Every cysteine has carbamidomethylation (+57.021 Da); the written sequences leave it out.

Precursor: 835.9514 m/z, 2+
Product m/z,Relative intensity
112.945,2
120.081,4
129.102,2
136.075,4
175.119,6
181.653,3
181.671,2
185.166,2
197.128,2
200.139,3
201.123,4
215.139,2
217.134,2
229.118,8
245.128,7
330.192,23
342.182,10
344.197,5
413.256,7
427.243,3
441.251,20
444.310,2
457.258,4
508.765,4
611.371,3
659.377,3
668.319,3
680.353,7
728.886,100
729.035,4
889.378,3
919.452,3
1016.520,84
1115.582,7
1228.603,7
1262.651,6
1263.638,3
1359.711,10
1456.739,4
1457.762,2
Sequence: LTPPFVPGMETAGVVR
Reliability: 0.90
PTMs: none
Molecular formula: C76H123N19O21S
Cleavages seen: 7 of 15
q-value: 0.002
Labelled peaks:
ion	m/z
imm(F)	120.081
y1	175.119
b2-H2O	197.128
b2	215.139
internal PF-CO	217.134
internal PF	245.128
internal PPF	342.182
internal PFV	344.197
y4-NH3	413.256
internal PPFV	441.251
y10(2+)	508.765
y13(2+)	680.353
y14(2+)	728.886
y9	919.452
y10	1016.520
y11	1115.582
y12	1262.651
y13	1359.711
y14	1456.739

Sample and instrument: Taxonomy: Mycobacterium tuberculosis H37Rv. The sample was digested using trypsin. Mass spectrometer used: Orbitrap Eclipse.